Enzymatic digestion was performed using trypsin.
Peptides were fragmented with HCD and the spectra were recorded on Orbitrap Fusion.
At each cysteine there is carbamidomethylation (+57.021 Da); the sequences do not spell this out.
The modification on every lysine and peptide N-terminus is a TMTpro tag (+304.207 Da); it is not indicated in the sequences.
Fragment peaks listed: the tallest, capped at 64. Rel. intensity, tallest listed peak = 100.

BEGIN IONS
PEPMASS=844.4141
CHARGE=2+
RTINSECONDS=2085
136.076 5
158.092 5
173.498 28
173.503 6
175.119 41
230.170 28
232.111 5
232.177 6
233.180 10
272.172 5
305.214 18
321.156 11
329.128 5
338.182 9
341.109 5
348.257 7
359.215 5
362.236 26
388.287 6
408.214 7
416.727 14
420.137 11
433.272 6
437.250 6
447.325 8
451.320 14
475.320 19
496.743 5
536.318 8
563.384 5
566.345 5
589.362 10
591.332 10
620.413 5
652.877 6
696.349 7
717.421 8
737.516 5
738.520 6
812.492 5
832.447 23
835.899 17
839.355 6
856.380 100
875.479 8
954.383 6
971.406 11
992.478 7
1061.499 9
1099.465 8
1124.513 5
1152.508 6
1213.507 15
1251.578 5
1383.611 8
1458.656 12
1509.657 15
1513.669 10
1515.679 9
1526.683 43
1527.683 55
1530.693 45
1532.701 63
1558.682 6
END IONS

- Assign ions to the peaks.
  175.119 y1, 338.182 y2, 437.250 y3, 536.318 y4, 696.349 y5, 856.380 y6, 971.406 y7, 1099.465 y8, 1213.507 y9, 362.236 b1, 475.320 b2, 589.362 b3, 717.421 b4, 832.447 b5, 992.478 b6, 1152.508 b7, 1251.578 b8, 158.092 y1-NH3, 321.156 y2-NH3, 839.355 y6-NH3, 954.383 y7-NH3, 447.325 a2, 1124.513 a7, 835.899 precursor-NH3++, 420.137 int CCV, 136.076 Imm-Y, 305.214 whole tag

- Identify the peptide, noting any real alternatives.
  GLNQDCCVVYR
Match confidence: secure

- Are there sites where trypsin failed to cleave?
  None were missed.

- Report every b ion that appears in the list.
  b1, b2, b3, b4, b5, b6, b7 and b8.

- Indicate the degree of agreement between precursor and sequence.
  The error is -0.4 ppm relative to the theoretical m/z of 844.4144.

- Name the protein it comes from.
  Serine/threonine-protein kinase A-Raf (Araf, P14056), residues 53 to 63.